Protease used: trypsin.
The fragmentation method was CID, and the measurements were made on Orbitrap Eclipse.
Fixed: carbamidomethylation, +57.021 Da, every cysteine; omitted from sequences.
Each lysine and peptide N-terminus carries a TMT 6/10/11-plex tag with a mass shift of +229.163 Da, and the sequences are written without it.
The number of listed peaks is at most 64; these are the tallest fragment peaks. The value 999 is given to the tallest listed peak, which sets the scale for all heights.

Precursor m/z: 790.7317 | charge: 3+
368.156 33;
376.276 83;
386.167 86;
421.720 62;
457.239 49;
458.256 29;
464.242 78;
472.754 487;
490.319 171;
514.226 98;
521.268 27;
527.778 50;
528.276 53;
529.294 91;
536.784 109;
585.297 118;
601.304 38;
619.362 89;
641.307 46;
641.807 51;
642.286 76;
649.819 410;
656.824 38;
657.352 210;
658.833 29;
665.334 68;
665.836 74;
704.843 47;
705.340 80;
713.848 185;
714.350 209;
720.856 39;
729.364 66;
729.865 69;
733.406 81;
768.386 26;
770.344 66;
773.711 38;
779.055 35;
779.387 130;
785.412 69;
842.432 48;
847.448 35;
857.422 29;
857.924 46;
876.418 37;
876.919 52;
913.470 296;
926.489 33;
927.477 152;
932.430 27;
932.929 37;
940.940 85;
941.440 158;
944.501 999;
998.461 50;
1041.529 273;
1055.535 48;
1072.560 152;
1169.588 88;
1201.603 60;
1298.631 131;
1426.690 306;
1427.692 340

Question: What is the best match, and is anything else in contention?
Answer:
1. NNAQQGAQQEQPNNENK 99%

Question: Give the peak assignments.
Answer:
368.156 int QQE-H2O
376.276 y1
386.167 int QQE
458.256 b2
464.242 y6-NH3(2+)
472.754 y6(2+)
490.319 y2
514.226 int QQEQ
527.778 y7-H2O(2+)
528.276 y7-NH3(2+)
529.294 b3
536.784 y7(2+)
601.304 y8(2+)
619.362 y3
656.824 y9-NH3(2+)
657.352 b4
665.334 y9(2+)
665.836 y9(2+) M+1
720.856 y10-NH3(2+)
729.364 y10(2+)
729.865 y10(2+) M+1
733.406 y4
768.386 b5-NH3
785.412 b5
842.432 b6
847.448 y5
857.422 y13(2+)
857.924 y13(2+) M+1
913.470 b7
926.489 y6-H2O
927.477 y6-NH3
944.501 y6
1041.529 b8
1055.535 y7-NH3
1072.560 y7
1169.588 b9
1201.603 y8
1298.631 b10
1426.690 b11
1427.692 b11 M+1

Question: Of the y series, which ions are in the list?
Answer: y1, y2, y3, y4, y5, y6, y7, y8, y9, y10 and y13.

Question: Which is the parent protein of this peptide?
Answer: Heat shock protein 70 (PF3D7_1134000, Q8II24), residues 639 to 655.

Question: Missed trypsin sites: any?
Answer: No missed sites.